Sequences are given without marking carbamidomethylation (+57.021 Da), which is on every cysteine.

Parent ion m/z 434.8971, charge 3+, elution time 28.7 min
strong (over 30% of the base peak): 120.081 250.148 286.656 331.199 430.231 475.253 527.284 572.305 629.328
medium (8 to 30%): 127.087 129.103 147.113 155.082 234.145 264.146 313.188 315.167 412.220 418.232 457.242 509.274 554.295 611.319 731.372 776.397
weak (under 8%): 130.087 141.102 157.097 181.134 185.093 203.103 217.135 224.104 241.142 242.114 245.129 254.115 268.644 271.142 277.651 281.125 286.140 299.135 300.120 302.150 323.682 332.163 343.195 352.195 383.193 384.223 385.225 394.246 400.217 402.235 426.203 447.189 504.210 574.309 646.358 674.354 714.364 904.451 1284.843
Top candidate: KVDSPFGPGSPSK - secure
Modifications: none
Monoisotopic mass: 1301.6616 Da
Precursor error: +6.1 ppm
Intensity explained: 89%
Protein match: 5'-AMP-activated protein kinase subunit gamma-2 (PRKAG2, Q9UGJ0)
Taxon: Homo sapiens
Neutral mass: 1301.669 Da
Residues the ladder does not order: K1-D3
Explained peaks: 120.081 F immonium; 127.087 internal-GP-CO; 129.103 y1-H2O+; 130.087 y1-NH3+; 147.113 y1+; 155.082 internal-GP; 157.097 y3-H2O++; 185.093 internal-SP; 217.135 internal-PF-CO; 224.104 internal-PGS-H2O; 234.145 y2+; 242.114 internal-PGS; 245.129 internal-PF; 264.146 b5++; 277.651 y6-H2O++; 286.656 y6++; 299.135 internal-GPGS; 300.120 internal-DSP; 302.150 internal-PFG; 313.188 y3-H2O+; 315.167 y7++; 331.199 y3+; 332.163 internal-SPF; 343.195 b3+; 400.217 y4-H2O+; 402.235 a4+; 412.220 b4-H2O+; 418.232 y4+; 430.231 b4+; 447.189 internal-DSPF; 457.242 y5-H2O+; 475.253 y5+; 509.274 b5-H2O+; 527.284 b5+; 554.295 y6-H2O+; 572.305 y6+; 611.319 y7-H2O+; 629.328 y7+; 646.358 a6+; 674.354 b6+; 731.372 b7+; 776.397 y8+

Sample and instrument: Organism: Homo sapiens. Protease for the digest: trypsin. Fragmented by HCD.